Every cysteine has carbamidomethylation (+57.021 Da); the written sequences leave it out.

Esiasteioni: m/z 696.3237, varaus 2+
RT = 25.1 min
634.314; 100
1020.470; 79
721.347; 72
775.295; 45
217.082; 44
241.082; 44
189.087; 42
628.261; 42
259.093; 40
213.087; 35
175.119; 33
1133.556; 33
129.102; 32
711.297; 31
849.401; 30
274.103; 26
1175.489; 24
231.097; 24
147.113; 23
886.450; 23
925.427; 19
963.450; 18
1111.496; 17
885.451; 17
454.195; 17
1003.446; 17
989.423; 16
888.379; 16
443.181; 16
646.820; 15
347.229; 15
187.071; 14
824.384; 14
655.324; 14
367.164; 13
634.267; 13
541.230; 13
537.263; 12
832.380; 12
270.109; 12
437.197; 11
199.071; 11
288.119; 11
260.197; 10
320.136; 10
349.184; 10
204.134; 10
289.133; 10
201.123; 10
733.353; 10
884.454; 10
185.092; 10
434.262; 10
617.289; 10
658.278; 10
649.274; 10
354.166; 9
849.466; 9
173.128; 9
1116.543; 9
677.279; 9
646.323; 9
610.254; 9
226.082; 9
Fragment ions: 175.119 = y1, 349.184 = y3, 537.263 = y5, 634.314 = y6, 721.347 = y7, 849.401 = y8, 963.450 = y9, 1020.470 = y10, 1133.556 = y11, 259.093 = b2, 617.289 = y6-NH3, 832.380 = y8-NH3, 1003.446 = y10-NH3, 241.082 = b2-H2O, 354.166 = b3-H2O, 231.097 = a2, 185.092 = internal-SP, 189.087 = internal-ST
Assignment: [Acetyl]-SELGNQSPSTSSR
Confidence: 99%
PTMs: acetylation on the N-terminus
Error: +0.3 ppm
Bonds covered: 9 of 12
Protein match: Torsin-1A-interacting protein 1 (TOR1AIP1, Q5JTV8)
Protein positions: 309-321
Order taken from the database: S1-E2, S9-T10

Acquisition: Derived from Homo sapiens. Sample conditions: clinical group: histologically normal; time: adult; material: CD8+ T cells; extract: SDS-PAGE gel protein fractionation; method: gel fractionation, LTQ Orbitrap Elite; fraction: 13. The peptides come from proteins digested with trypsin. Ions fragmented via HCD.